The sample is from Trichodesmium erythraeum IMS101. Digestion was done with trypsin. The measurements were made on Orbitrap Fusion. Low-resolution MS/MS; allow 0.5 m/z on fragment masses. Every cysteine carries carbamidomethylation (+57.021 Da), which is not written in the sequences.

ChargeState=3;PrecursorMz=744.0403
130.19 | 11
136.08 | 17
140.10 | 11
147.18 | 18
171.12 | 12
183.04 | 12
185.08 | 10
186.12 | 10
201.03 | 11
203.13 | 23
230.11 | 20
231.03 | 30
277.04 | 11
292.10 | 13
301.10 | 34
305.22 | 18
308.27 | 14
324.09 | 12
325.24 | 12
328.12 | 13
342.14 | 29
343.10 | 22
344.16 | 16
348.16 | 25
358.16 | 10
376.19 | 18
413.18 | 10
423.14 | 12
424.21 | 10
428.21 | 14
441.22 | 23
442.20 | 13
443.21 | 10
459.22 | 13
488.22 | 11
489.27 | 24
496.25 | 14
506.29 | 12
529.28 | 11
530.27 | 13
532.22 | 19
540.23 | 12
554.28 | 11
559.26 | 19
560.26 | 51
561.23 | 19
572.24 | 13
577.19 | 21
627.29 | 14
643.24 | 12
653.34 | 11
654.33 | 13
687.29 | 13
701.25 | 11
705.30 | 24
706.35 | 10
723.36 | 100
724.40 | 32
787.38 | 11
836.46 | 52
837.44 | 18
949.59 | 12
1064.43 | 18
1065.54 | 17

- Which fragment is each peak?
  147.18 is y1, 305.22 is y3, 376.19 is y4, 489.27 is y5, 560.26 is y6, 723.36 is y7, 836.46 is y8, 949.59 is y9, 186.12 is b2, 301.10 is b3, 577.19 is b5, 705.30 is b6, 358.16 is y4-H2O, 559.26 is b5-H2O, 687.29 is b6-H2O, 136.08 is immonium Y, 561.23 is y6 M+1, 724.40 is y7 M+1, 837.44 is y8 M+1

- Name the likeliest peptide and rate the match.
  ANDLYQTQTMDIIYALASAK (99%)

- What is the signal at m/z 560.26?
  m/z 560.26 is identified as y6, representing the last 6 residues (ALASAK), charge 1+.

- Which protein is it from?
  Uncharacterized protein (Tery_3109, Q10ZT2), residues 108 to 127.